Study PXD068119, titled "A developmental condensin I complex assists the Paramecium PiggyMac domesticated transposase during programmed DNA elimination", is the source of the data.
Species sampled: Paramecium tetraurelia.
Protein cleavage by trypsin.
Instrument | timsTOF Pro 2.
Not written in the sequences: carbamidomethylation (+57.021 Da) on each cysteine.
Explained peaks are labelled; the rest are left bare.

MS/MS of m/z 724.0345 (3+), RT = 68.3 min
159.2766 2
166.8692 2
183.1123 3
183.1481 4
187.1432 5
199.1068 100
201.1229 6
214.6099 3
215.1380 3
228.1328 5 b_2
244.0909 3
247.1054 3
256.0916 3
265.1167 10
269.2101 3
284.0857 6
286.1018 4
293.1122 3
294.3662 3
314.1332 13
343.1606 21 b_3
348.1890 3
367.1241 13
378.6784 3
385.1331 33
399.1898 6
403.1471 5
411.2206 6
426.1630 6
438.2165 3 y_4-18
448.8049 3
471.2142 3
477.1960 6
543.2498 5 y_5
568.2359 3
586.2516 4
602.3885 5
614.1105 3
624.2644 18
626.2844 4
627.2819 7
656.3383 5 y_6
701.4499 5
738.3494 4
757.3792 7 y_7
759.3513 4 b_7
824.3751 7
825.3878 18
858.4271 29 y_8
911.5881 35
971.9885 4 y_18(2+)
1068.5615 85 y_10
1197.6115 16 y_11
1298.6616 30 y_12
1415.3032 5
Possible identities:
  INDLTSDITEPLTTLSGHDK 99%
PTMs: none | Chemical formula: C92H152N24O36 | Calculated monoisotopic mass: 2169.0801 Da | Precursor error: +0.7 ppm | Source protein: Coronin (GSPATT00002623001, A0DQA6) | Location: 104-123 | Protein's organism: Paramecium tetraurelia | Observed mass: 2169.082 Da